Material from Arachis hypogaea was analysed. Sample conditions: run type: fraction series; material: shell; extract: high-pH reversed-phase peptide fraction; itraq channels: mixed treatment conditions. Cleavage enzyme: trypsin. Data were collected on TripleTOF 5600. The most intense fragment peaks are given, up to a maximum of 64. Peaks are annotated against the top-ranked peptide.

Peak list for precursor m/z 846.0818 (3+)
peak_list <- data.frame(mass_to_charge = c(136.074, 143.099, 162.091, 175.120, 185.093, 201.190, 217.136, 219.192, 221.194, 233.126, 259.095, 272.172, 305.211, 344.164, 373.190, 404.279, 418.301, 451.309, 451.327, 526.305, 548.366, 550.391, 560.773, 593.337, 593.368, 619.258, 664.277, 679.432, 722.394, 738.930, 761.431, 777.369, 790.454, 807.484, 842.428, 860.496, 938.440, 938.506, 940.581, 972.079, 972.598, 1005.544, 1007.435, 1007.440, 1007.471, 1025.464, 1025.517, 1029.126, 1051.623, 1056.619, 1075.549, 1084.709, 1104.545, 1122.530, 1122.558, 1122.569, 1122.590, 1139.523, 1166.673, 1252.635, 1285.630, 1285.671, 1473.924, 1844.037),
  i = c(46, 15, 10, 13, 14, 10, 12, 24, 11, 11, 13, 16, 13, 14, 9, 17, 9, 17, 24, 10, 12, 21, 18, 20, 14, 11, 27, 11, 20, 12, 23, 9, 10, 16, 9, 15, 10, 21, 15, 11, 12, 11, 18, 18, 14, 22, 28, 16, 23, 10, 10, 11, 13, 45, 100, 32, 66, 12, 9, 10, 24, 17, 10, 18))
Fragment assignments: 175.12 = y1, 593.34 = y5, 722.39 = y6, 938.44 = y8, 1122.53 = y10, 1285.63 = y11, 664.28 = b6, 1007.47 = y9-H2O, 1104.55 = y10-H2O, 1007.44 = b9-H2O, 136.07 = imm(Y)
Hits:
1. YGPAQM(ox)PYTLLYPSSEEGLTFR - 70%
2. YGP(ox)AQMPYTLLYPSSEEGLTFR - 10%
Localization is not certain.
Observed mass: 2535.224 Da